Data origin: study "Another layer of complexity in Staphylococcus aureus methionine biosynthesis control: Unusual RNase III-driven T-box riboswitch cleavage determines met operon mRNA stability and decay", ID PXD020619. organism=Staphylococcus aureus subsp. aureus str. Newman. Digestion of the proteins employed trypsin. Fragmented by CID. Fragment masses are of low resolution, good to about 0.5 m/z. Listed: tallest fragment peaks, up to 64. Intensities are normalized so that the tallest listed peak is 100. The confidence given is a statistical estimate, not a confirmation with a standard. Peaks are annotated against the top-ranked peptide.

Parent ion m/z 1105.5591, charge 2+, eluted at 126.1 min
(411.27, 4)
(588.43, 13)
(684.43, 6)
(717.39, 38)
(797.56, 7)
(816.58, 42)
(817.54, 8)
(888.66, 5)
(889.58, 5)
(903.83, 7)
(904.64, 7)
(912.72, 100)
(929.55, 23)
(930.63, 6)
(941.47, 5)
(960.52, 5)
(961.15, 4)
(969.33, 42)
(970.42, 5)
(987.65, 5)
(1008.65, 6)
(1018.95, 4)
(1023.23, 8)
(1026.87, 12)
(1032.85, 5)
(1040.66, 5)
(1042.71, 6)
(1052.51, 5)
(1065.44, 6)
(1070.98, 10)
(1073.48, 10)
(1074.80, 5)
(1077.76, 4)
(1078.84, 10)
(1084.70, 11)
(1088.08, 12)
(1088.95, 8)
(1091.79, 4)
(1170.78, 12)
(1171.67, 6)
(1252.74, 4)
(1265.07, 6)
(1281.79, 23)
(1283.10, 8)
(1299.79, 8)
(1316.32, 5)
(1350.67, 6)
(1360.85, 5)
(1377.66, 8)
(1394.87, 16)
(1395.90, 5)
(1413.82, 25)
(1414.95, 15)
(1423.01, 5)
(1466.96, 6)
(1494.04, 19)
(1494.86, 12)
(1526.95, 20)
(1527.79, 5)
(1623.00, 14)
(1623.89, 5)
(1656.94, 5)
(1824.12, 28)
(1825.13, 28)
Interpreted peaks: [(588.43, "y4"), (717.39, "y5"), (816.58, "y6"), (929.55, "y7"), (1042.71, "y8"), (1170.78, "y9"), (1299.79, "y10"), (1413.82, "y11"), (1526.95, "y12"), (1824.12, "y15"), (912.72, "y15++"), (969.33, "y16++"), (684.43, "b6"), (797.56, "b7"), (1040.66, "b9"), (1281.79, "b11"), (1394.87, "b12"), (1494.04, "b13"), (1623.00, "b14"), (817.54, "y6 isotope"), (930.63, "y7 isotope"), (1171.67, "y9 isotope"), (1414.95, "y11 isotope"), (1494.86, "b13 isotope"), (1527.79, "y12 isotope"), (1623.89, "b14 isotope"), (1825.13, "y15 isotope")]
ID: (+57.02)-SELPAEINEQLIVEYYSR (0.70); none of these (0.30)